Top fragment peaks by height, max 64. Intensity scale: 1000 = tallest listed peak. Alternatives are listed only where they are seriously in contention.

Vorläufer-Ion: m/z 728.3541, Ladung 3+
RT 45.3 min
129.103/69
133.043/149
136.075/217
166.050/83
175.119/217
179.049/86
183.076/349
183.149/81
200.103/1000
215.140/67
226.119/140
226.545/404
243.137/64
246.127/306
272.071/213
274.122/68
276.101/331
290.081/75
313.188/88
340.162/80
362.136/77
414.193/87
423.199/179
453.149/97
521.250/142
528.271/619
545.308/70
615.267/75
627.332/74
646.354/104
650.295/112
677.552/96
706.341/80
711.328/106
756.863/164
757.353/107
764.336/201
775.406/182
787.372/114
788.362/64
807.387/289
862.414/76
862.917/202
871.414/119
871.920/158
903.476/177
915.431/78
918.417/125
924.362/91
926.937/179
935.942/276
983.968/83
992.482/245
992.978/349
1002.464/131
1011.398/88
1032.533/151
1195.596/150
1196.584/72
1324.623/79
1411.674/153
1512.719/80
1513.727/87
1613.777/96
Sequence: AQIEQTTSEYEKETLQER
Estimated probability: 99%
Other possibilities: nothing close
Chemical formula: C91H147N25O37
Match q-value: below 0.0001
Order taken from the database: A1-Q2, S8-E9, E11-E13, L15-E17
Ions assigned: 136.08 [Imm-Y], 175.12 [y1], 183.08 [b2-17], 200.10 [b2], 215.14 [TL internal], 243.14 [IE internal], 313.19 [b3], 528.27 [y4-17], 545.31 [y4], 646.35 [y5], 706.34 [y11^2], 756.86 [y12^2], 807.39 [y13^2], 862.41 [y14-18^2], 871.41 [y14^2], 871.92 [y14^2 isotope], 926.94 [y15-18^2], 935.94 [y15^2], 983.97 [y16-17^2], 992.48 [y16^2], 992.98 [y16^2 isotope], 1032.53 [y8], 1195.60 [y9], 1411.67 [y11], 1512.72 [y12], 1513.73 [y12 isotope], 1613.78 [y13]

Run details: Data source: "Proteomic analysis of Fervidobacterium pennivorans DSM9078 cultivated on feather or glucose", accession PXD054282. This sample is of Fervidobacterium pennivorans DSM 9078 origin. Recorded for this sample: strain: DSM 9078; genome: CP003260. Digestion protease: trypsin. Which instrument? Orbitrap Exploris 480.